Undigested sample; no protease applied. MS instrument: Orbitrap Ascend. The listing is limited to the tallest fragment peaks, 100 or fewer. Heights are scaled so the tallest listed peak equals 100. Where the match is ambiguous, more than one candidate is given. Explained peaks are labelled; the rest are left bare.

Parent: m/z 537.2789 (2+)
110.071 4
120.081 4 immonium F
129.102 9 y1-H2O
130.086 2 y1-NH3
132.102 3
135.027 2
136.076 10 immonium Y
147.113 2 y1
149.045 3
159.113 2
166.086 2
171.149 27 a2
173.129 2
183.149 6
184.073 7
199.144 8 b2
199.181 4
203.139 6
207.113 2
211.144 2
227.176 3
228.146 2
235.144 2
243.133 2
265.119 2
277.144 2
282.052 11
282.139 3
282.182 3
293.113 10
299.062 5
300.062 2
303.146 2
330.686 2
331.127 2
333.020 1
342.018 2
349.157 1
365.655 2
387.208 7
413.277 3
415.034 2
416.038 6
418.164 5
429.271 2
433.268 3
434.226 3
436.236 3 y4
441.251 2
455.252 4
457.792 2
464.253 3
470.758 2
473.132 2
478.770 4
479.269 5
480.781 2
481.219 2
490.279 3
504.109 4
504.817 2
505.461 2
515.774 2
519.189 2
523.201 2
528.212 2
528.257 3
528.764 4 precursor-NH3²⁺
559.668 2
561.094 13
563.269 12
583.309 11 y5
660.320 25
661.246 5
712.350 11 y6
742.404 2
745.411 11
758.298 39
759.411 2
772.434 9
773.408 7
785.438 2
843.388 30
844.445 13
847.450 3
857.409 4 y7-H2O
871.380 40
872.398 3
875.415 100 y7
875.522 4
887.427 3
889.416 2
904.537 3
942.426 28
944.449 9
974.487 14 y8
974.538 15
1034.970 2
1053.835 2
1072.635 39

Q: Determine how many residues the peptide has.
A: Peptide length = 9 residues.

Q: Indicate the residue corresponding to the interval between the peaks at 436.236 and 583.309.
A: The gap equals 147.073 and corresponds to phenylalanine (F), which has a residue mass of 147.068.

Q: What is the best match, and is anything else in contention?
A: {"VVYEFSTTK": 0.99}

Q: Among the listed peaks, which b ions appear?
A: b2.

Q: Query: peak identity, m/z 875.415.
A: m/z 875.415 is due to y7, that is, the last 7 residues (YEFSTTK), charge 1+.